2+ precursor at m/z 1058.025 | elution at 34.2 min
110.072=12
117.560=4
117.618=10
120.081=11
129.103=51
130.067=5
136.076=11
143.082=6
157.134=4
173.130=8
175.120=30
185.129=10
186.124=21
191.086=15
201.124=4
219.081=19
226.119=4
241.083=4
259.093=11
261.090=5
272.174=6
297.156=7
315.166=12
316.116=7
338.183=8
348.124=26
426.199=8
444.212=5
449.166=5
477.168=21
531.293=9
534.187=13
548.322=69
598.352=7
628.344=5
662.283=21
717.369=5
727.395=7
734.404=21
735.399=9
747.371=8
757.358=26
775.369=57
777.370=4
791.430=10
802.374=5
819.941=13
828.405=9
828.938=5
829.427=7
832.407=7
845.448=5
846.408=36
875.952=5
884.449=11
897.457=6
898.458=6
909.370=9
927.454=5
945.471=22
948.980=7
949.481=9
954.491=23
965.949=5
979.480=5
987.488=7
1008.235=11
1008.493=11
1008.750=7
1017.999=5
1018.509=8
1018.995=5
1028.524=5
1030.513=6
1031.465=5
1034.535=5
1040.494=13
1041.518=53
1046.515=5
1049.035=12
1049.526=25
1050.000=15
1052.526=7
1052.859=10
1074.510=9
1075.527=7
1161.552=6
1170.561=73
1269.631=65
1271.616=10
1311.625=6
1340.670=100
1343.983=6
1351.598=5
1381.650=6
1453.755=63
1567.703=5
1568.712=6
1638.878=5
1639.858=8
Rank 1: SMEEGKLAVESGYWPLYR (prob. 0.99)
Chemical formula: C96H143N23O29S
Bond coverage: 15 of 17
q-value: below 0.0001
Order not fixed by the main ion series: S1-M2, P15-L16
Peak annotations:
136.076  imm. Y
157.134  int. LA-CO
175.120  y1
185.129  int. LA
186.124  int. GK
191.086  a2
219.081  b2
241.083  int. EE-H2O
259.093  int. EE
261.090  int. ME
297.156  int. EGK-H2O
315.166  int. EGK
316.116  int. EEG
338.183  y2
348.124  b3
444.212  int. EEGK
477.168  b4
531.293  y4-NH3
534.187  b5
548.322  y4
662.283  b6
717.369  y5-NH3
734.404  y5
747.371  a7
757.358  b7-H2O
775.369  b7
791.430  y13^2
819.941  y14^2
828.405  b8-H2O
846.408  b8
875.952  y15-NH3^2
884.449  y15^2
897.457  y6
898.458  y6 isotope
927.454  b9-H2O
945.471  b9
948.980  y16^2
949.481  y16^2 isotope
954.491  y7
1041.518  y8
1074.510  b10
1161.552  b11
1170.561  y9
1269.631  y10
1340.670  y11
1381.650  b13
1453.755  y12
1567.703  b14
1568.712  b14 isotope
1638.878  y14

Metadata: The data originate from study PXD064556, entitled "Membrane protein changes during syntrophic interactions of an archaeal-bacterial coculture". Organisms in this study: Nitratidesulfovibrio vulgaris str. Hildenborough and Methanococcus maripaludis S2. The sample: material: whole cells; medium: CCMA medium, anaerobic, 37 °C; time: stationary phase. Proteins were cut into peptides with trypsin. Tandem mass spectra were obtained on Orbitrap Exploris 480 by means of HCD fragmentation.